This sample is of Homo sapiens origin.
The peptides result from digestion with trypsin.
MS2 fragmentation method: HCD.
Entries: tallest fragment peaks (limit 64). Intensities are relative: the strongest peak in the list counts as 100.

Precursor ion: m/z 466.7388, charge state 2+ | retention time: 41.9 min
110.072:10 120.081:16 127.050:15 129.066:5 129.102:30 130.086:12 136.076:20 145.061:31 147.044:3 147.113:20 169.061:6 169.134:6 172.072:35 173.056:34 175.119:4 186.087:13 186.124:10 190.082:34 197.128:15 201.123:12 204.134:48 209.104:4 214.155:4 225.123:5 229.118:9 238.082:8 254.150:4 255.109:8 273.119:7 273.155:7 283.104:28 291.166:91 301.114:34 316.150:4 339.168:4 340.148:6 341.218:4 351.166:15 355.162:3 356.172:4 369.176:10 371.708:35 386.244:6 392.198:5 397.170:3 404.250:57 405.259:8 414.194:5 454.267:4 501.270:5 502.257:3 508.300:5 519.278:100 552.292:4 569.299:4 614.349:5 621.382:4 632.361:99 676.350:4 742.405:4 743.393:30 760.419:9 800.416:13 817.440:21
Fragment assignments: y1 at 147.113, y2 at 204.134, y3 at 291.166, y4 at 404.250, y5 at 519.278, y6 at 632.361, y7 at 760.419, y8 at 817.440, b2 at 173.056, b3 at 301.114, b4 at 414.194, y1-H2O at 129.102, y1-NH3 at 130.086, y2-H2O at 186.124, y3-H2O at 273.155, y4-H2O at 386.244, y5-H2O at 501.270, y6-H2O at 614.349, y7-H2O at 742.405, y7-NH3 at 743.393, y7-H2O²⁺ at 371.708, y8-NH3 at 800.416, b3-H2O at 283.104, b4-NH3 at 397.170, a2 at 145.061, a3 at 273.119, internal-GQ at 186.087, internal-LS at 201.123, internal-LD at 229.118, internal-DLS at 316.150
Match: N[Deamidated]GQLDLSGK
Probability: 0.99
Mods: deamidation on N1 | Molecular formula: C38H65N11O16 | Theoretical neutral mass: 931.4611 Da | Precursor error: +2.1 ppm | Bond coverage: 8 of 8 | Protein match: Protein TFG (TFG, Q92734) | Position in protein: 2-10 | Protein's organism: Homo sapiens | Observed mass: 931.463 Da